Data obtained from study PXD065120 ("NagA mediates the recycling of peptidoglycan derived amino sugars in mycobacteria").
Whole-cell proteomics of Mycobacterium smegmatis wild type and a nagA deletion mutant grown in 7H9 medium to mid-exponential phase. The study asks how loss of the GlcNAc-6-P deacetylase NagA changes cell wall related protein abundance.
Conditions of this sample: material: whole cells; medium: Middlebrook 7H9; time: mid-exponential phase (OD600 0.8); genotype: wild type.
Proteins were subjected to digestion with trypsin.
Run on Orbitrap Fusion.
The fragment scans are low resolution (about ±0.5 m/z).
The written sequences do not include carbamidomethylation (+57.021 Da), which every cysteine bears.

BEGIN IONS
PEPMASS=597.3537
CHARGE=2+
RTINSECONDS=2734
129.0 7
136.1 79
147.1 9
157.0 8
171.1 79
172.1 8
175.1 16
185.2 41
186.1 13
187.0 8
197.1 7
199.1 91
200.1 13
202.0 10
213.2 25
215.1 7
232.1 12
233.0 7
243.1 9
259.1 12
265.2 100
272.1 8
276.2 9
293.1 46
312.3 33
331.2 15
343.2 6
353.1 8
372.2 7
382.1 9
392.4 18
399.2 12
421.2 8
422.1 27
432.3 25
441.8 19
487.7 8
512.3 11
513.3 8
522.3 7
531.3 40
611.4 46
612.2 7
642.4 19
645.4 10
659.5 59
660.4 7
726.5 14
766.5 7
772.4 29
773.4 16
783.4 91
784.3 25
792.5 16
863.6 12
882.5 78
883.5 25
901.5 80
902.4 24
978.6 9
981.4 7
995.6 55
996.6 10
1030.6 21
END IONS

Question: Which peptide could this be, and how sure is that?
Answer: VVIVGDVLHSR
Est. probability: 0.99

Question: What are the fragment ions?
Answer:
| m/z | ion |
|---|---|
| 783.4 | y(7) |
| 199.1 | b(2) |
| 171.1 | a(2) |
| 882.5 | y(8) |
| 995.6 | y(9) |
| 611.4 | y(5) |
| 312.3 | b(3) |
| 784.3 | y(7) M+1 |
| 883.5 | y(8) M+1 |
| 441.8 | y(8)++ |
| 392.4 | y(7)++ |
| 175.1 | y(1) |
| 726.5 | y(6) |
| 399.2 | y(3) |
| 512.3 | y(4) |
| 996.6 | y(9) M+1 |
| 382.1 | y(3)-NH3 |
| 612.2 | y(5) M+1 |
| 766.5 | y(7)-NH3 |

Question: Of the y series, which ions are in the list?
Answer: y1, y3, y4, y5, y6, y7, y8 and y9.

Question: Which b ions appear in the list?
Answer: b2 and b3.

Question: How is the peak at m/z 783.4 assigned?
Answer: m/z 783.4: y(7), the last 7 residues (GDVLHSR), charge 1+.